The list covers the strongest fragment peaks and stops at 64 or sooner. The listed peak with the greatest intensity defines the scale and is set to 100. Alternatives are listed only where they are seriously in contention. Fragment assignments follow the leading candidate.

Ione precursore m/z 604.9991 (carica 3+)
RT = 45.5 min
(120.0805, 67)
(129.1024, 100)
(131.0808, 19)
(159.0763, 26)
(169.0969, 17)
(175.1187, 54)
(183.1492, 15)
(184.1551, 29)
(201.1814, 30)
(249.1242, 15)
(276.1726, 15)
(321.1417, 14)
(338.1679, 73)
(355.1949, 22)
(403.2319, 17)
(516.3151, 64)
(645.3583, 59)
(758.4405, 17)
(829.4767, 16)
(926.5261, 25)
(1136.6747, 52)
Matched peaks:
175.1187,y1 +R
403.2319,y3 +LD
516.3151,y4 +L
645.3583,y5 +E
758.4405,y6 +I
829.4767,y7 +A
926.5261,y8 +P
1136.6747,y10 +PL
159.0763,b2 +AS
131.0808,a2
169.0969,internal-PA
276.1726,internal-FK
120.0805,immonium F
Shortlist:
  ASADGFKPLPAIELLDR (prob. 99%)
PTMs: none | Calculated monoisotopic mass: 1811.9781 Da | Share of listed intensity explained: 60% | Bond coverage: 9 of 16 | Order not fixed by the main ion series: A1-S2, A3-K7, P8-L9, L15-D16

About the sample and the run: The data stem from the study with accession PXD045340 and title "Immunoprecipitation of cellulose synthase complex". The biological source of the sample is Arabidopsis thaliana. Sample conditions: material: seedlings; genotype: expressing LTi6b-GFP; treatment: control bait LTi6b-GFP; time: 10 days old; extract: GFP-Trap immunoprecipitation, on-bead trypsin digest. Peptides were generated by digestion with trypsin. Fragmentation: HCD; instrument: Q Exactive.